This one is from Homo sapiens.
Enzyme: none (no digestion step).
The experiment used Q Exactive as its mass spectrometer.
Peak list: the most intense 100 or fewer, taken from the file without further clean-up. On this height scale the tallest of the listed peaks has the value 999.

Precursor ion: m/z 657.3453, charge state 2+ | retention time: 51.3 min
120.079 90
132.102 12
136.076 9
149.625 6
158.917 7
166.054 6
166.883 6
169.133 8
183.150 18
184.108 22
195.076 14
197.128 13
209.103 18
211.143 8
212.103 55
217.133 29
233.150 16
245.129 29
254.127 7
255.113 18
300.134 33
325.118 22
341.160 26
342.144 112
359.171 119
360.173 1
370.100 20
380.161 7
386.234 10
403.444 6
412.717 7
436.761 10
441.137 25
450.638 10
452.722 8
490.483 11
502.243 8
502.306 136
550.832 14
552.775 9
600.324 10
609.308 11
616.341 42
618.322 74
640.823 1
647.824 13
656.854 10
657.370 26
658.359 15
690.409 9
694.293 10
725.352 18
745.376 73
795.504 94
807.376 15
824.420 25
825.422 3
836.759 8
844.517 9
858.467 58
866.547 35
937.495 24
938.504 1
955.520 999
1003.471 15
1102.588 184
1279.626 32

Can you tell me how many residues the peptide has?
Its length is 11 residues.

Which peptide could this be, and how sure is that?
NPFPIENRDVL
Certainty: 0.99

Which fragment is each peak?
  132.102 y1
  616.341 y5
  745.376 y6
  858.467 y7
  955.520 y8
  1102.588 y9
  600.324 y10²⁺
  212.103 b2
  359.171 b3
  195.076 b2-NH3
  341.160 b3-H2O
  342.144 b3-NH3
  184.108 a2
  183.150 PI-CO internal
  211.143 PI internal
  217.133 PF-CO internal
  245.129 PF internal
  725.352 PIENRD internal
  120.079 imm. F
  360.173 b3+i